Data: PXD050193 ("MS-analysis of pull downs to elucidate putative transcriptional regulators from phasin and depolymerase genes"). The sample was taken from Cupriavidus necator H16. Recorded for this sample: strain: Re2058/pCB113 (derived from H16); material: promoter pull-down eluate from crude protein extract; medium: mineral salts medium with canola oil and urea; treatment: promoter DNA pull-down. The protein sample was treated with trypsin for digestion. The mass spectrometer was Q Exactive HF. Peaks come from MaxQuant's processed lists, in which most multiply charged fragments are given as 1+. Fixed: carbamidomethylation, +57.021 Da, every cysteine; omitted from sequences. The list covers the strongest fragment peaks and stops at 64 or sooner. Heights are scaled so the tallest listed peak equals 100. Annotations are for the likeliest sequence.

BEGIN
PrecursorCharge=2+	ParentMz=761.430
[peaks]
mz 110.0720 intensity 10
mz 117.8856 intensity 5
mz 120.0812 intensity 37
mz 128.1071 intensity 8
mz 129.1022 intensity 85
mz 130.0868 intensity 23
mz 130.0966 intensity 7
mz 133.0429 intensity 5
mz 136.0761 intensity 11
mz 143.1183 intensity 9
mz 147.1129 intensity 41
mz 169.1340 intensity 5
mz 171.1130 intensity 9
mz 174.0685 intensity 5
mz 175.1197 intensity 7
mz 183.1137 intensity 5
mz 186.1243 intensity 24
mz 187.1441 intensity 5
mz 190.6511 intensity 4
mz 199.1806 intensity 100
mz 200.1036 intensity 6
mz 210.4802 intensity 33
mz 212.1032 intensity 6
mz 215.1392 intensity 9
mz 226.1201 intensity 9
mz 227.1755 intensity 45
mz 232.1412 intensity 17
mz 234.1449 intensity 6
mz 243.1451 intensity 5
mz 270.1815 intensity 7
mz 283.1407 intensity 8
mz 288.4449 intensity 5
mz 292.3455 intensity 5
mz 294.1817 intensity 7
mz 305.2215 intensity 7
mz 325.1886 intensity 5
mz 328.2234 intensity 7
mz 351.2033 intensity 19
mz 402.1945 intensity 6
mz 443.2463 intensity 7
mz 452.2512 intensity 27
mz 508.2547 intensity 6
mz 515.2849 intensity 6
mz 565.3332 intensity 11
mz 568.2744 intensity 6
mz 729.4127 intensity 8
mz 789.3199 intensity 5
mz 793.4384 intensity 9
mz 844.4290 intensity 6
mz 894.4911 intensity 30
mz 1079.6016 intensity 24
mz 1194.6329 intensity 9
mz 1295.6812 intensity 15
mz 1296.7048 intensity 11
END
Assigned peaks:
m/z 147.1129: y1
m/z 294.1817: y2
m/z 351.2033: y3
m/z 452.2512: y4
m/z 565.3332: y5
m/z 793.4384: y7
m/z 894.4911: y8
m/z 1079.6016: y10
m/z 1194.6329: y11
m/z 1295.6812: y12
m/z 227.1755: b2
m/z 328.2234: b3
m/z 443.2463: b4
m/z 729.4127: b7
m/z 844.4290: b8
m/z 129.1022: y1-H2O
m/z 130.0868: y1-NH3
m/z 199.1806: a2
m/z 186.1243: int(GK)
m/z 187.1441: int(LT-CO)
m/z 215.1392: int(LT)
m/z 402.1945: int(TDGK)
m/z 120.0812: immonium F
Possible peptides:
* LLTDGKTDLLTGFK (firm, 99%)
Modifications: none; From protein: DNA topoisomerase (topB, Q0K5G1); Residues: 780-793; Neutral mass: 1520.845 Da